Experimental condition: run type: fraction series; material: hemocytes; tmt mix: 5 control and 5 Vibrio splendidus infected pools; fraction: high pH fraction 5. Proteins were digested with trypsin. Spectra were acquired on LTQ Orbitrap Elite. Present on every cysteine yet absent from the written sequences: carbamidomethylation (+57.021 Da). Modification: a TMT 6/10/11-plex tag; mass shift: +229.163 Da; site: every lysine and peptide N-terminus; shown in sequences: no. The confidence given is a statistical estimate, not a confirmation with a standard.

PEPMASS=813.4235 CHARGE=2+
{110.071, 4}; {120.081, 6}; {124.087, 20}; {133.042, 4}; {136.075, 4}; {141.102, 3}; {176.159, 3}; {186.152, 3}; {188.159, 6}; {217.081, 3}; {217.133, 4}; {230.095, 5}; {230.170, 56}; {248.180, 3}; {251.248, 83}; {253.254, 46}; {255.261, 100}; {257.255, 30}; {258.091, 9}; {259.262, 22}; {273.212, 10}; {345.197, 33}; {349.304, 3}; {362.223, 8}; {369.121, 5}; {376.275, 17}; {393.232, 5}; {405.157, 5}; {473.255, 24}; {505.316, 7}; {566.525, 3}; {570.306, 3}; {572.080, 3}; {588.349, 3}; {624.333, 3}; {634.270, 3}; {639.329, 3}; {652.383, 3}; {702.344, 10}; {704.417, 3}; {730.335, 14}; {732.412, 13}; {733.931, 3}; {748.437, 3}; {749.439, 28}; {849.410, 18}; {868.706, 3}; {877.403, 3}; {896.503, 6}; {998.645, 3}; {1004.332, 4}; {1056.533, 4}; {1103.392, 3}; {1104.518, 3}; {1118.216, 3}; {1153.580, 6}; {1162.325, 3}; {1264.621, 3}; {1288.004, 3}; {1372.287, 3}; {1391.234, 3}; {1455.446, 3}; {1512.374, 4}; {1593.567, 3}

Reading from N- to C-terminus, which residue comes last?
K = lysine.

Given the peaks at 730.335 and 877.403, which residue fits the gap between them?
The gap amounts to 147.068; the matching residue is phenylalanine (F) at residue mass 147.068.

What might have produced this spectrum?
DQPCFPFEK, 99%

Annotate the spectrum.
120.081 imm(F), 133.042 imm(C(cam)), 230.170 cleaved tag, 345.197 b1, 376.275 y1, 405.157 int. PCF, 473.255 b2, 505.316 y2, 570.306 b3, 652.383 y3, 702.344 a4, 730.335 b4, 732.412 y4-NH3, 749.439 y4, 849.410 a5, 877.403 b5, 896.503 y5, 1056.533 y6, 1153.580 y7, 1264.621 y8-NH3